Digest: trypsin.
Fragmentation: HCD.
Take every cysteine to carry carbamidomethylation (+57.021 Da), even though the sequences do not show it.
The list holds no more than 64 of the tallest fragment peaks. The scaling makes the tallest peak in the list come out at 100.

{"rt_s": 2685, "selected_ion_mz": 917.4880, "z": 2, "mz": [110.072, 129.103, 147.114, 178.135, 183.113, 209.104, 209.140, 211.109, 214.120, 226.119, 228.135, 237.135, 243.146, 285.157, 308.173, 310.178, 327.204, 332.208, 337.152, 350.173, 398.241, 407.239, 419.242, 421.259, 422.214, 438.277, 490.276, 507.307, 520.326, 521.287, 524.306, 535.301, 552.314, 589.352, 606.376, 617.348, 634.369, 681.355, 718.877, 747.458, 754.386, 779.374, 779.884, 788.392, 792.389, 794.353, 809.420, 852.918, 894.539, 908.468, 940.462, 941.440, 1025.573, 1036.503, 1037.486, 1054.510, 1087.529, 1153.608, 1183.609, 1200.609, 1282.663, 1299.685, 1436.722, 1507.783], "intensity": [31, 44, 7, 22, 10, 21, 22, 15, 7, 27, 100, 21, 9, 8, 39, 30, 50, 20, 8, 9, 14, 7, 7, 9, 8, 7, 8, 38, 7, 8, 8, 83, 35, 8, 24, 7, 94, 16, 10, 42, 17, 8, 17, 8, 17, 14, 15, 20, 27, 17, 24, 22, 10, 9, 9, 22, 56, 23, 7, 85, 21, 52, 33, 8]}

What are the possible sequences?
LNVAHVLFMQENKYK
Assignment confidence: firm, 99%

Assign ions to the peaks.
228.135 -> b2, 634.369 -> b6, 1200.609 -> y9, 535.301 -> b5, 1087.529 -> y8, 1299.685 -> y10, 327.204 -> b3, 129.103 -> y1-H2O, 747.458 -> b7, 308.173 -> internal-VAH, 507.307 -> a5, 552.314 -> y4, 1436.722 -> y11, 110.072 -> immonium H, 310.178 -> y2, 940.462 -> y7, 606.376 -> a6, 1153.608 -> b10, 209.140 -> internal-HV-CO, 237.135 -> internal-HV, 1282.663 -> b11, 209.104 -> internal-AH, 754.386 -> y12²⁺, 792.389 -> y6-NH3, 681.355 -> y5, 211.109 -> b2-NH3, 809.420 -> y6, 398.241 -> b4, 718.877 -> y11²⁺, 1025.573 -> b9, 243.146 -> internal-NK, 421.259 -> internal-AHVL, 422.214 -> internal-NVAH, 285.157 -> internal-NVA, 1507.783 -> y12, 214.120 -> internal-NV, 438.277 -> y3, 147.114 -> y1, 617.348 -> b6-NH3, 407.239 -> internal-VAHV